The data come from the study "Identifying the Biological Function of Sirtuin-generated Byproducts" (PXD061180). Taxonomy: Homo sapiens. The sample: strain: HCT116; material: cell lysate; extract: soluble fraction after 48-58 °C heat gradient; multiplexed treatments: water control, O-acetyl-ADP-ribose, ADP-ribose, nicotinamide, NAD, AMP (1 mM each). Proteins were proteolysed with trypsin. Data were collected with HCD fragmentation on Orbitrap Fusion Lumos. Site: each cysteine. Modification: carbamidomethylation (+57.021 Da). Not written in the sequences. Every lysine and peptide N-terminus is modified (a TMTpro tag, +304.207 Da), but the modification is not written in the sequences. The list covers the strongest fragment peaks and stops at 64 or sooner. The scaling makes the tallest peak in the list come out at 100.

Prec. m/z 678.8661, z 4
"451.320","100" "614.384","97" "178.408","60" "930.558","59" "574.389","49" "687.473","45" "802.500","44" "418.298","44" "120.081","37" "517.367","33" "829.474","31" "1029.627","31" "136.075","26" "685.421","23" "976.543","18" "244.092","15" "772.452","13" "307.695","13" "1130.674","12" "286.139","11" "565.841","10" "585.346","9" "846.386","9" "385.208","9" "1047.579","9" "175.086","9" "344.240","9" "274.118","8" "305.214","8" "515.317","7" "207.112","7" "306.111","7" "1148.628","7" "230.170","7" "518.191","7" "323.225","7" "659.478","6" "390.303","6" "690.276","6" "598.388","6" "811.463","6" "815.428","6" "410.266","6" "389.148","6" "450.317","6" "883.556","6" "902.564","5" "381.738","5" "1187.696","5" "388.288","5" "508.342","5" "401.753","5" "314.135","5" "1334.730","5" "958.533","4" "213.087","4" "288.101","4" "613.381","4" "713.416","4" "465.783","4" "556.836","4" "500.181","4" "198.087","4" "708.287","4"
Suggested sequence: IVGLDQVTGM(ox)TETAFGSAYK (confident)
Chemical formula: C108[13C]14H196N24[15N]4O38S; Mass error: +0.6 ppm; Share of listed intensity explained: 76%; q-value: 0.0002; Source protein: Myosin-10 (MYH10, P35580); Residues: 625-644; Species: Homo sapiens; Residues whose order the peaks leave open: T11-E12
Matched peaks: 451.32 y1; 614.38 y2; 307.70 y2^2; 685.42 y3; 772.45 y4; 829.47 y5; 976.54 y6; 1047.58 y7; 1148.63 y8; 418.30 b1; 517.37 b2; 574.39 b3; 687.47 b4; 802.50 b5; 930.56 b6; 1029.63 b7; 1130.67 b8; 1187.70 b9; 1334.73 b10; 811.46 y5-18; 958.53 y6-18; 390.30 a1; 659.48 a4; 902.56 a6; 244.09 DQ internal; 286.14 GLD internal; 288.10 TGM(ox)-18 internal; 306.11 TGM(ox) internal; 385.21 VGLD internal; 120.08 Imm-F; 136.08 Imm-Y; 305.21 cleaved tag